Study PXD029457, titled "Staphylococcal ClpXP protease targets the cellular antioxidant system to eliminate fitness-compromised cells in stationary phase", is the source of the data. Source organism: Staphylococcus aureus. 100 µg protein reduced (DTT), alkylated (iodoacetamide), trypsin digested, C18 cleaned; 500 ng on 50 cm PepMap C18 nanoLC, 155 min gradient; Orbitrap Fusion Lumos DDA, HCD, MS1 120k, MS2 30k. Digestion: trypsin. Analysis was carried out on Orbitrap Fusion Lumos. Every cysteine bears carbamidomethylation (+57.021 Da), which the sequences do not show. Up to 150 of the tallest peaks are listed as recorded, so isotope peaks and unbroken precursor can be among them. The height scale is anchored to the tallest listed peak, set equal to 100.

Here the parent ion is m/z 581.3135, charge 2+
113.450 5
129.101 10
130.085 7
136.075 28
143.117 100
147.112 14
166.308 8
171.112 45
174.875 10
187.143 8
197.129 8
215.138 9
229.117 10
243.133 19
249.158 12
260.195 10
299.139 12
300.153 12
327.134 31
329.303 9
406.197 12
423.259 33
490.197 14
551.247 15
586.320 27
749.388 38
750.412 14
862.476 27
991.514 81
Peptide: AVELYYYIK 99%
Formula: C58H84N10O15 | Explained intensity: 86% | Backbone bonds with an ion: 7 of 8 | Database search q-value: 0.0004 | Residues the ladder does not order: A1-V2
Peak assignments: 147.112 y1, 260.195 y2, 423.259 y3, 586.320 y4, 749.388 y5, 862.476 y6, 991.514 y7, 171.112 b2, 300.153 b3, 129.101 y1-H2O, 130.085 y1-NH3, 143.117 a2, 215.138 internal-EL-CO, 229.117 internal-VE, 243.133 internal-EL, 299.139 internal-YY-CO, 327.134 internal-YY, 406.197 internal-ELY, 490.197 internal-YYY, 136.075 immonium Y